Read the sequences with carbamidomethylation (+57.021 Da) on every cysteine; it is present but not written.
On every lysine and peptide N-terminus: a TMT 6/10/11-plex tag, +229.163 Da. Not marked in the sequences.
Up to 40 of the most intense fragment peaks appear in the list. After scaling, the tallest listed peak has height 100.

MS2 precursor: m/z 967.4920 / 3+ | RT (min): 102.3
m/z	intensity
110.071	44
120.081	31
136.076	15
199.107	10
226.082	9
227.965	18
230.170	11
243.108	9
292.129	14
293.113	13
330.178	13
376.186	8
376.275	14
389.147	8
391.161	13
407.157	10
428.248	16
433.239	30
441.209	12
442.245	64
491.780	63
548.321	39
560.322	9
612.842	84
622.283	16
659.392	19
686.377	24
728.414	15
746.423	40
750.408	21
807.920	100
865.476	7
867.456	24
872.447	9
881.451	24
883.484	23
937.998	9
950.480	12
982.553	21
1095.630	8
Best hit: SAATVSHVLEFQDFLFLGSPTNQY
Posterior probability: 0.99
Matched intensity: 88%; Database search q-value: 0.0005; Protein match: Adipocyte plasma membrane-associated protein Hemomucin (Hmu, Q9VB46); Location: 379-402; Protein's organism: Drosophila melanogaster; Neutral mass: 2899.454 Da; Peptide ends: one end was not made by the enzyme; Order not fixed by the main ion series: S1-T4, F16-S19, P20-Y24
Fragment annotation:
y_5 622.283
b_4 560.322
b_5 +V 659.392
b_6 +S 746.423
b_7 +H 883.484
b_7++ 442.245
b_8 +V 982.553
b_8++ 491.780
b_9 +L 1095.630
b_9++ 548.321
b_10++ +E 612.842
b_11++ +F 686.377
b_12++ +Q 750.408
b_13++ +D 807.920
b_14++ +F 881.451
b_15++ +L 937.998
y_2-H2O 292.129
y_2-NH3 293.113
y_3-NH3 407.157
b_6-H2O 728.414
b_7-H2O 865.476
b_7-H2O++ 433.239
b_14-H2O++ 872.447
int PT 199.107
int NQ 243.108
int DFL 376.186
int FQD 391.161
int PTNQ 441.209
imm(H) 110.071
imm(F) 120.081
imm(Y) 136.076
intact tag 230.170

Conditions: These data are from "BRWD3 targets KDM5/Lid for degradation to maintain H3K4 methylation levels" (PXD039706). Species of origin: Drosophila melanogaster. 18-24 h embryos lysed in NP40 buffer; anti-HA magnetic bead IP; methanol/chloroform precipitation, trypsin digestion, TMT10plex labelling, pooled; MudPIT (C18/SCX) nanoLC-MS/MS with data-dependent HCD on Orbitrap. Experimental condition: material: embryos; time: 18-24 h after egg laying; extract: anti-HA immunoprecipitation; mixed conditions: BRWD3-HA IP and Oregon-R control IP, 3 replicates each. The proteins were cleaved with trypsin. Spectra were acquired by HCD fragmentation; the instrument was Orbitrap Fusion.